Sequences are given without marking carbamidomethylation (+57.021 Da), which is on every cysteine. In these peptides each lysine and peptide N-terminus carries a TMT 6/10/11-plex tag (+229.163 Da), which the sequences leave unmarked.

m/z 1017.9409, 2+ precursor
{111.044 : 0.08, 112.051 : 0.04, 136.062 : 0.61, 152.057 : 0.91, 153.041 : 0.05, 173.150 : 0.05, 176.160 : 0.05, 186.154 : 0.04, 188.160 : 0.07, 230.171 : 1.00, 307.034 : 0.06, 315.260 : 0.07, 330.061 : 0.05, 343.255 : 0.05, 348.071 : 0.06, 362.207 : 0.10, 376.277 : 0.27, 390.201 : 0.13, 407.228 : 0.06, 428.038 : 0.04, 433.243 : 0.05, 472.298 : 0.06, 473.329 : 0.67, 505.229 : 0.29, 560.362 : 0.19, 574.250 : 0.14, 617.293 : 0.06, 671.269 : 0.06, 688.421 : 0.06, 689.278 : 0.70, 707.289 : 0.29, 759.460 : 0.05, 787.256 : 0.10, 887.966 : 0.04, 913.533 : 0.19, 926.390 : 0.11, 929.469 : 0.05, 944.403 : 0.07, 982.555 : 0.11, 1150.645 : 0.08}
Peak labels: 376.28: y1 | 473.33: y2 | 560.36: y3 | 688.42: y4 | 759.46: y5 | 913.53: y7 | 390.20: b1 | 505.23: b2 | 787.26: b4 | 982.56: y8-H3PO4 | 1150.65: y10-H3PO4 | 574.25: b3-H3PO4 | 689.28: b4-H3PO4 | 362.21: a1 | 230.17: cleaved tag
First choice: CDS(ph)DPAS(ph)PGAQSPK
Estimated confidence: 99%
Next best: none found
Modifications: phosphorylation on S3 and phosphorylation on S7
Formula: C72[13C]8H131N19[15N]2O34P2S
Calculated monoisotopic mass: 2033.8572 Da
Protein match: PHD finger protein 10 (Phf10, Q9D8M7)
Order taken from the database: S3-D4, P5-S7, P8-G9

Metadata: Material from Mus musculus was analysed. Recorded for this sample: strain: C57BL/6J; material: pancreatic islets.